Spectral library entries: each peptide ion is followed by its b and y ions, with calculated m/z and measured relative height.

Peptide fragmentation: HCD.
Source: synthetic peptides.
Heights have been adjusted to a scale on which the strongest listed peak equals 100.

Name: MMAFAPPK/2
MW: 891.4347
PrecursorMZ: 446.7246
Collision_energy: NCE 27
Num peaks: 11
147.113 11 y_1
244.166 9 y_2
263.088 29 b_2
334.125 13 b_3
341.218 89 y_3
381.204 4 y_7^2+
412.255 18 y_4
552.231 1 b_5
559.324 19 y_5
630.361 100 y_6
761.401 42 y_7

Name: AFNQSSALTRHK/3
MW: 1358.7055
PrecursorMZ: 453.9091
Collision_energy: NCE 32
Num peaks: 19
147.113 18 y_1
219.113 41 b_2
271.164 2 y_4^2+
284.172 13 y_2
327.706 3 y_5^2+
333.156 6 b_3
363.224 8 y_6^2+
406.741 15 y_7^2+
440.273 14 y_3
450.257 36 y_8^2+
514.286 24 y_9^2+
541.320 45 y_4
571.307 100 y_10^2+
644.841 18 y_11^2+
654.405 35 y_5
725.442 34 y_6
812.474 50 y_7
899.506 78 y_8
1027.564 2 y_9

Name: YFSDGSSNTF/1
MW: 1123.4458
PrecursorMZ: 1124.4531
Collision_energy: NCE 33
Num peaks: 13
166.086 12 y_1
267.134 45 y_2
311.139 100 b_2
381.177 10 y_3
398.171 29 b_3
513.198 21 b_4
570.219 30 b_5
657.251 26 b_6
727.289 7 y_7
744.284 12 b_7
814.321 12 y_8
858.326 21 b_8
959.374 16 b_9

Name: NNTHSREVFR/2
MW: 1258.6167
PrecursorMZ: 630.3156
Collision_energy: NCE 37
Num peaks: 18
175.119 100 y_1
229.093 30 b_2
322.187 10 y_2
330.141 6 b_3
397.219 5 y_6^2+
420.191 15 b_7^2+
421.256 14 y_3
465.749 15 y_7^2+
467.200 10 b_4
469.726 5 b_8^2+
516.273 11 y_8^2+
543.260 6 b_9^2+
550.298 12 y_4
573.294 7 y_9^2+
710.333 7 b_6
839.375 8 b_7
938.444 15 b_8
1085.512 17 b_9

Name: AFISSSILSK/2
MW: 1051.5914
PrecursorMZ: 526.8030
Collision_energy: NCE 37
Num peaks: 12
147.113 10 y_1
219.113 72 b_2
234.145 37 y_2
332.197 3 b_3
347.229 42 y_3
419.229 1 b_4
460.313 5 y_4
547.345 11 y_5
634.377 26 y_6
721.409 100 y_7
834.493 48 y_8
981.562 1 y_9

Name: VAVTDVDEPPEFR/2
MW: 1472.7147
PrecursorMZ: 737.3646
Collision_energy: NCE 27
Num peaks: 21
171.113 42 b_2
175.119 3 y_1
270.181 18 b_3
322.187 9 y_2
371.229 10 b_4
451.230 1 y_3
486.256 24 b_5
548.283 7 y_4
585.324 7 b_6
602.778 3 y_10^2+
645.336 100 y_5
652.312 5 y_11^2+
700.351 5 b_7
774.378 29 y_6
829.394 6 b_8
889.405 68 y_7
988.473 30 y_8
1103.500 40 y_9
1204.548 67 y_10
1303.616 13 y_11
1374.654 3 y_12